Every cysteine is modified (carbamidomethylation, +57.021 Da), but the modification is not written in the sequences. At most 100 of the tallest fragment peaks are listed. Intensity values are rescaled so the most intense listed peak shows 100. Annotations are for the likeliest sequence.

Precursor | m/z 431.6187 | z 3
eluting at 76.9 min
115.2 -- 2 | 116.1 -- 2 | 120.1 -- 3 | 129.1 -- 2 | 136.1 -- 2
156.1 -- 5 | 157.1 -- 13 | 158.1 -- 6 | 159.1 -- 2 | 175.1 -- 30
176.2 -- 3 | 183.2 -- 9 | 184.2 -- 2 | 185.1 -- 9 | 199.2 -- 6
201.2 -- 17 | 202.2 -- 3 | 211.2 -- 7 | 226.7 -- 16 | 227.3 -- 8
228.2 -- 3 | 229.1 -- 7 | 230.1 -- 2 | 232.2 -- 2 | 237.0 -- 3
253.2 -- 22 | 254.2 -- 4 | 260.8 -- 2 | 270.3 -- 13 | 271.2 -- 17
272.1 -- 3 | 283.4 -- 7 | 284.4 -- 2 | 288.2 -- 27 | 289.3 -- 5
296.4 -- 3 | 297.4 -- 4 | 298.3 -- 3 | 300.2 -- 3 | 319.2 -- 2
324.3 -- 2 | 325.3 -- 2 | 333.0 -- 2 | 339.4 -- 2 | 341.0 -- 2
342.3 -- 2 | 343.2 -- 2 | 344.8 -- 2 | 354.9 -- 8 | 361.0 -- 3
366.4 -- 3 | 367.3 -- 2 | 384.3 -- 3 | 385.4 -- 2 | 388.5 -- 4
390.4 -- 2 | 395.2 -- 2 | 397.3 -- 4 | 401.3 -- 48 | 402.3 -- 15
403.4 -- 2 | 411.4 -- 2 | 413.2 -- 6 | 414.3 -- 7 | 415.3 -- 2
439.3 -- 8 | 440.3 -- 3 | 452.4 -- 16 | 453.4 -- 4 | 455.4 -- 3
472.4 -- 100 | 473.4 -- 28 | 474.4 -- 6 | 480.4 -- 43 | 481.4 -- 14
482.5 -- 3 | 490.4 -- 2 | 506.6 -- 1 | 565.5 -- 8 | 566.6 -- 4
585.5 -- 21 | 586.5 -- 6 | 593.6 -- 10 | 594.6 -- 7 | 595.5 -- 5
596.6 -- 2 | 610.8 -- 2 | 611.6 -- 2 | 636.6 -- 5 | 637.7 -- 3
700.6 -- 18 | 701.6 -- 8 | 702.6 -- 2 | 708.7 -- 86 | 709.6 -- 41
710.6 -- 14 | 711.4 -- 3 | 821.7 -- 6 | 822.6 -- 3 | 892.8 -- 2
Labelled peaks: 175.1 = y1+ | 201.2 = y3++ | 253.2 = b2-NH3+ | 270.3 = b2+ | 271.2 = y2-NH3+ | 288.2 = y2+ | 297.4 = b5++ | 339.4 = a3+ | 354.9 = b6++ | 401.3 = y3+ | 402.3 = y3+ iso1 | 452.4 = a4+ | 472.4 = y4+ | 473.4 = y4+ iso1 | 480.4 = b4+ | 481.4 = b4+ iso1 | 585.5 = y5+ | 586.5 = y5+ iso1 | 593.6 = b5+ | 700.6 = y6+ | 701.6 = y6+ iso1 | 708.7 = b6+ | 709.6 = b6+ iso1 | 821.7 = b7+ | 822.6 = b7+ iso1 | 892.8 = b8+
Peptide call: IRPILDIAILR
Confidence in the match: secure, 99%
Formula: C60H109N17O14
Monoisotopic mass: 1291.8340 Da
Mass error: +0.2 ppm
Explained intensity: 68%
Cleavages seen: 8 of 10
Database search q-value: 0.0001
Protein's organism: Methylorubrum extorquens
Observed mass: 1291.834 Da

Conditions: The sample comes from Methylorubrum extorquens PA1. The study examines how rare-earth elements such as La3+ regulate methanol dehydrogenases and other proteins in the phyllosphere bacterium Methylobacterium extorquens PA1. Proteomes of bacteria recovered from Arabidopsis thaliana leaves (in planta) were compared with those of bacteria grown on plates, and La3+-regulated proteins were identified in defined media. Sample conditions: strain: PA1; material: bacterial cells. Protease used: trypsin. Instrument and fragmentation method: Orbitrap Fusion, HCD. The fragment scans are low resolution (about ±0.5 m/z).